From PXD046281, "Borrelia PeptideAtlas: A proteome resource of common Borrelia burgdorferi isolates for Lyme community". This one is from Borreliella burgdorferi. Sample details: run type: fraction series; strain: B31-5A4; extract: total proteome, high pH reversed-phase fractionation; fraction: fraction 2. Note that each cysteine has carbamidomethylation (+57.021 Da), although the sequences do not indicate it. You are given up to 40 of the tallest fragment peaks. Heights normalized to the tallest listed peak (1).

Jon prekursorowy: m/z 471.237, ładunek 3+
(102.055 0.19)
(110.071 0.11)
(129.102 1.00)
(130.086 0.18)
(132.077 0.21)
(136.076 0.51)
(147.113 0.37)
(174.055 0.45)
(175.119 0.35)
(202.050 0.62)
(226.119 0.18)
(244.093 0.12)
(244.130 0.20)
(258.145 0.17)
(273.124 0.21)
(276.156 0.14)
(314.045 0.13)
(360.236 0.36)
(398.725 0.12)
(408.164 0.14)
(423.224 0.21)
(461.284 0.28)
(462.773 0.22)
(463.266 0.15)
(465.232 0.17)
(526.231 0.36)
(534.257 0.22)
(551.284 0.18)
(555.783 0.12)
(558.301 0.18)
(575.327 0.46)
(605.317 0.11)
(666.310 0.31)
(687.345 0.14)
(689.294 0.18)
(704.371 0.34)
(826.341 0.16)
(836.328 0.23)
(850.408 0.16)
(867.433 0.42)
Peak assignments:
mz,ion
102.055,E immonium
136.076,Y immonium
175.119,y1
273.124,internal-NTG
360.236,y3
461.284,y4
465.232,parent-H2O 3+
555.783,y9 2+
558.301,y5-NH3
575.327,y5
605.317,y10 2+
687.345,y6-NH3
704.371,y6
850.408,y7-NH3
867.433,y7
Matches:
1. W(+15.99)VDKYENTGKR (prob. 0.99)
Formula: C62H94N18O20 | Theoretical neutral mass: 1410.6892 Da | Bonds covered: 8 of 10 | Precursor neutral mass: 1410.689 Da | Stretches of unproven order: D3-K4, G9-K10